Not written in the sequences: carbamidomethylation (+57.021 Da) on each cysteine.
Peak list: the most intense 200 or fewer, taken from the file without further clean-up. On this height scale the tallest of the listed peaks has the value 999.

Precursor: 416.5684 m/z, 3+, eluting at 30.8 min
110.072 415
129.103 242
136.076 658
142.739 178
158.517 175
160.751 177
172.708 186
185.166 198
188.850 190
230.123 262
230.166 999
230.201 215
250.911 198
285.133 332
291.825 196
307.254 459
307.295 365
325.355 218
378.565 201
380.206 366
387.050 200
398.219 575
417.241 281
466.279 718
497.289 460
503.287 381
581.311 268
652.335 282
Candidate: HFIVVADYRK
Reliability: 99%
Other candidates: none in contention
PTMs: none
Molecular formula: C59H90N16O14
Calculated monoisotopic mass: 1246.6822 Da
Cleavages seen: 6 of 9
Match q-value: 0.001
Observed mass: 1246.683 Da
Order not fixed by the main ion series: H1-F2, Y8-K10
What each peak is: 110.072 (imm H); 129.103 (y1-H2O); 136.076 (imm Y); 285.133 (b2); 380.206 (b3-H2O); 398.219 (b3); 466.279 (y3); 497.289 (b4); 581.311 (y4); 652.335 (y5)

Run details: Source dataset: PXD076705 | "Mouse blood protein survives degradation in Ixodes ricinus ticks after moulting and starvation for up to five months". This one is from Ixodes ricinus. Conditions of this sample: material: whole tick protein extract (pooled ticks). The digestion used trypsin. The spectra come from Q Exactive HF, and fragmentation was by HCD.